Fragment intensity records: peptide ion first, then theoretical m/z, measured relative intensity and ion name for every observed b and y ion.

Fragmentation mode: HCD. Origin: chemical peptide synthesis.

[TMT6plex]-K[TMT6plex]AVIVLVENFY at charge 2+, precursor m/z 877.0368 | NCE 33
182.081: 2 [y1]
329.150: 8 [y2]
443.193: 1 [y3]
485.347: 59 [b5++]
541.889: 100 [b6++]
587.428: 3 [b1]
591.423: 56 [b7++]
655.944: 64 [b8++]
658.465: 3 [b2]
712.966: 46 [b9++]
757.534: 7 [b3]
786.500: 12 [b10++]
870.618: 11 [b4]
969.686: 16 [b5]
1082.770: 15 [b6]
1181.839: 8 [b7]
1310.881: 6 [b8]
1424.924: 2 [b9]

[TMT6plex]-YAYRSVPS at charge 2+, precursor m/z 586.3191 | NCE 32
203.103: 100 [y2]
302.171: 3 [y3]
392.221: 34 [b4++]
393.234: 16 [b1]
435.737: 39 [b5++]
464.271: 10 [b2]
485.271: 53 [b6++]
533.798: 24 [b7++]
545.304: 3 [y5]
627.334: 9 [b3]
708.367: 6 [y6]
779.405: 19 [y7]
783.435: 2 [b4]
870.467: 3 [b5]
969.536: 11 [b6]

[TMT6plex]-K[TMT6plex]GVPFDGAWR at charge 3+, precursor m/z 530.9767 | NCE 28
175.119: 15 [y1]
294.218: 5 [b1++]
322.728: 9 [b2++]
361.198: 1 [y2]
372.263: 100 [b3++]
424.706: 9 [y7++]
489.257: 48 [y4]
494.323: 5 [b5++]
551.837: 97 [b6++]
580.347: 8 [b7++]
604.284: 3 [y5]
615.866: 27 [b8++]
644.450: 1 [b2]
708.906: 8 [b9++]
743.518: 4 [b3]
751.352: 2 [y6]
848.405: 28 [y7]

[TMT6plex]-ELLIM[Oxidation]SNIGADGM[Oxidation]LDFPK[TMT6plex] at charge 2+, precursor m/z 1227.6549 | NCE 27
359.213: 11 [b1]
376.276: 14 [y1]
472.297: 17 [b2]
473.328: 77 [y2]
585.381: 27 [b3]
620.397: 100 [y3]
698.465: 36 [b4]
735.424: 9 [y4]
845.500: 14 [b5]
848.508: 6 [y5]
932.532: 8 [b6]
1046.575: 11 [b7]
1052.565: 31 [y7]
1159.659: 23 [b8]
1167.592: 8 [y8]
1216.681: 5 [b9]
1287.718: 5 [b10]
1295.650: 17 [y10]
1402.745: 19 [b11]
1408.734: 5 [y11]
1609.809: 3 [y13]
1756.845: 3 [y14]
1834.913: 6 [b15]

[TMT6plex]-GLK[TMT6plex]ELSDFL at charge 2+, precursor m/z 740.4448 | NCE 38
279.170: 3 [y2]
287.192: 4 [b1]
400.276: 3 [b2]
443.792: 20 [b4++]
500.334: 11 [b5++]
543.850: 8 [b6++]
601.363: 100 [b7++]
674.897: 8 [b8++]
886.576: 1 [b4]
1193.698: 1 [y8]
1201.719: 1 [b7]

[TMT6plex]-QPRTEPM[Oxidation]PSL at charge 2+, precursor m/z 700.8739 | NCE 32
132.102: 2 [y1]
219.134: 10 [y2]
316.187: 100 [y3]
358.229: 76 [b1]
421.240: 48 [b5++]
463.222: 3 [y4]
469.766: 11 [b6++]
543.284: 47 [b7++]
560.275: 18 [y5]
591.811: 5 [b8++]
611.383: 5 [b3]
635.327: 35 [b9++]
712.430: 4 [b4]
841.473: 31 [b5]
1043.519: 24 [y9]
1085.561: 19 [b7]
1182.614: 10 [b8]

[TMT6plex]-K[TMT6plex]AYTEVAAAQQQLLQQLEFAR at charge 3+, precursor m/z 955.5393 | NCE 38
175.119: 15 [y1]
246.156: 7 [y2]
294.218: 2 [b1++]
329.736: 3 [b2++]
393.224: 15 [y3]
411.268: 6 [b3++]
461.792: 10 [b4++]
522.267: 11 [y4]
526.313: 89 [b5++]
575.847: 72 [b6++]
587.428: 8 [b1]
611.366: 100 [b7++]
635.351: 10 [y5]
646.884: 67 [b8++]
658.465: 6 [b2]
682.403: 27 [b9++]
746.432: 18 [b10++]
763.410: 13 [y6]
810.461: 10 [b11++]
821.529: 5 [b3]
891.468: 20 [y7]
922.576: 5 [b4]
1004.552: 25 [y8]
1051.619: 15 [b5]
1117.636: 18 [y9]
1150.687: 11 [b6]
1221.724: 11 [b7]
1245.695: 14 [y10]
1292.761: 11 [b8]
1363.799: 6 [b9]
1373.754: 9 [y11]
1491.857: 2 [b10]
1501.812: 3 [y12]
1572.849: 4 [y13]
1643.886: 1 [y14]
1714.923: 1 [y15]

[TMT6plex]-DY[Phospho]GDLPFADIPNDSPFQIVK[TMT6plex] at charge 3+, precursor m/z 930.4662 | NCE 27
376.276: 28 [y1]
475.344: 27 [y2]
480.808: 10 [y6++]
588.428: 15 [y3]
687.385: 100 [y10++]
716.487: 8 [y4]
743.927: 5 [y11++]
760.275: 11 [b4]
873.359: 82 [b5]
960.608: 29 [y6]
1047.640: 11 [y7]
1188.518: 6 [b8]
1303.545: 29 [b9]
1373.763: 48 [y10]
1416.629: 51 [b10]

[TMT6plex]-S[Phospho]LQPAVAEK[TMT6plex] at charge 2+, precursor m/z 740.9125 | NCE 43
376.276: 100 [y1]
397.169: 38 [b1]
505.318: 47 [y2]
510.253: 2 [b2]
576.355: 69 [y3]
638.311: 12 [b3]
675.424: 24 [y4]
746.461: 14 [y5]
843.514: 60 [y6]